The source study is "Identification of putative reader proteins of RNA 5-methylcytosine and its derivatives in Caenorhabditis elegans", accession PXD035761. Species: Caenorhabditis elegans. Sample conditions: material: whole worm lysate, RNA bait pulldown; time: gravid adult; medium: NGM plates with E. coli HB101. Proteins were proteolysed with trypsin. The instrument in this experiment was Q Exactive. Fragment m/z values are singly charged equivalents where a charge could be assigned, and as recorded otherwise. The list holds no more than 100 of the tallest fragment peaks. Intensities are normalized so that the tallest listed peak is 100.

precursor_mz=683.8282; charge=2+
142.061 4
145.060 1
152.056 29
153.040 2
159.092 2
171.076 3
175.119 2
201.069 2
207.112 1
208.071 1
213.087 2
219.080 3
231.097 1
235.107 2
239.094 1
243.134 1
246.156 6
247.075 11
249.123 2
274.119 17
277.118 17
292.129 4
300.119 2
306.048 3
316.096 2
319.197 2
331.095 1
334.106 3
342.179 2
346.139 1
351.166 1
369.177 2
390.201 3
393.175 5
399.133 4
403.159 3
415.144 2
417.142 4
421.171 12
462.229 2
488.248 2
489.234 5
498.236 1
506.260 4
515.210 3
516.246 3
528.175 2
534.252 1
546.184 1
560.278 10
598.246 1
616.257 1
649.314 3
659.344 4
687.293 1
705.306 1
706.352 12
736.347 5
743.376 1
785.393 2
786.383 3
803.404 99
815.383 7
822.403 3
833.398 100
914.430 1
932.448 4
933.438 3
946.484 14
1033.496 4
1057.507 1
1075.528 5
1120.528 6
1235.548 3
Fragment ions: y8 (833.398), b3-18 (274.119), y9 (946.484), b4 (421.171), y8-18 (815.383), y7 (736.347), y10 (1075.528), a4 (393.175), b3 (292.129), a5 (506.260), b5-18 (516.246), internal PSSNE (515.210), b4-18 (403.159), y6 (649.314), internal FQ(deam)L (390.201), y3 (319.197), b2 (145.060), internal PSSNET (616.257), b5 (534.252), y10-18 (1057.507)
Best candidate: GSFQ(deam)LPSSNETAK
Confidence in the match: high, 99%
Calculated mass: 1365.6412 Da | Precursor error: +0.5 ppm | Explained intensity: 40% | Cleavages seen: 7 of 12 | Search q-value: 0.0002 | Source protein: Putative H/ACA ribonucleoprotein complex subunit 4 (dkc-1, O17919) | Location: 22-34 | Precursor neutral mass: 1365.642 Da